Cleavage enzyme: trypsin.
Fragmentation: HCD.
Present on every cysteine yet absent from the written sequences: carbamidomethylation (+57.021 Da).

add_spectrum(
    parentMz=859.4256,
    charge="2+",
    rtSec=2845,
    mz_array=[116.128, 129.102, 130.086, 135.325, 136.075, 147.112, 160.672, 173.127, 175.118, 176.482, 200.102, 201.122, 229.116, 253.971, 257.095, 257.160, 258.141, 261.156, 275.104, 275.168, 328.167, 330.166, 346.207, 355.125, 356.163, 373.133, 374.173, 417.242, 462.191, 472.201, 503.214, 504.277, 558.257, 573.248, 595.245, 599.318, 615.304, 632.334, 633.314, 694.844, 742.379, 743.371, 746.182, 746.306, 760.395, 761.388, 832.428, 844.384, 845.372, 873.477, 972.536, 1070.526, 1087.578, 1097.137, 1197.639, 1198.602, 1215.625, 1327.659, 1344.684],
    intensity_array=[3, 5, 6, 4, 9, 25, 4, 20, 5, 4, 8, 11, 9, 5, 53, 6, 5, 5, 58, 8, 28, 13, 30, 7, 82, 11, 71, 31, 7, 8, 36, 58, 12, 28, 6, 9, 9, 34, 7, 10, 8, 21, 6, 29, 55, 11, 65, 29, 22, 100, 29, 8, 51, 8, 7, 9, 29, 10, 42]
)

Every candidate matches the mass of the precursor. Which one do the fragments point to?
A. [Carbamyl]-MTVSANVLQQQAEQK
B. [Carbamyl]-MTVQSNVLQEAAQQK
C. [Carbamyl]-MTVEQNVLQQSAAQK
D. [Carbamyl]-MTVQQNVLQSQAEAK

Option C, [Carbamyl]-MTVEQNVLQQSAAQK.

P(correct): 95%
Peak labels:
873.477: y8
504.277: y5
760.395: y7
632.334: y6
417.242: y4
346.207: y3
972.536: y9
746.306: b6
147.112: y1
845.372: b7
743.371: y7-17
330.166: int(TVE)
599.318: y11-17^2
615.304: y6-17
742.379: y7-18
275.168: y2
1197.639: y11-17
130.086: y1-17
257.160: y2-18
258.141: y2-17
129.102: y1-18